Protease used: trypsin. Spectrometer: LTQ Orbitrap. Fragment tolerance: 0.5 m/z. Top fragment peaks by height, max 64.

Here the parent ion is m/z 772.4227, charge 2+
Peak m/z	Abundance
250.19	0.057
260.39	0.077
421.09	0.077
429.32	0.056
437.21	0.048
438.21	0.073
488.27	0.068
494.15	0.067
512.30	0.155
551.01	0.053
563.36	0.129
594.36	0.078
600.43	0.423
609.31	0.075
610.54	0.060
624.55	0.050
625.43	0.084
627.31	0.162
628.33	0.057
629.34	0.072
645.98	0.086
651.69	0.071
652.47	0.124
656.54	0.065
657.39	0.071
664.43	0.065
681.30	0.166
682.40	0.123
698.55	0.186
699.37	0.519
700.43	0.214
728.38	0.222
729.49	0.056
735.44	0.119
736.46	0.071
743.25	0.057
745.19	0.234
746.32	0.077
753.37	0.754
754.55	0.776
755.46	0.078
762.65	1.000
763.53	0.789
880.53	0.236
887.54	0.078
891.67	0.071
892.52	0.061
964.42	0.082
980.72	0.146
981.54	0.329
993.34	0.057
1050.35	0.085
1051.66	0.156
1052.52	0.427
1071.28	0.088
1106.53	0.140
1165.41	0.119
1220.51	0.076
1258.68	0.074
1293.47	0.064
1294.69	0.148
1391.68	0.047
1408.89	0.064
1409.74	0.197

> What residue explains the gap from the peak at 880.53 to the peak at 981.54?
Gap: 101.01 | Match: threonine (T) | Residue mass: 101.05

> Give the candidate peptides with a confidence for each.
K(+6)DEIATVETINNGK(+6) (prob. 99%)

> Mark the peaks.
1052.52 y(10)
981.54 y(9)
880.53 y(8)
1409.74 y(13)
1294.69 y(12)
1106.53 b(10)
563.36 b(5)
652.47 y(6)
735.44 a(7)
964.42 y(9)-NH3
438.21 y(4)
664.43 b(6)
892.52 b(8)
250.19 b(2)

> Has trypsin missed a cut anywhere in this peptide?
No, none.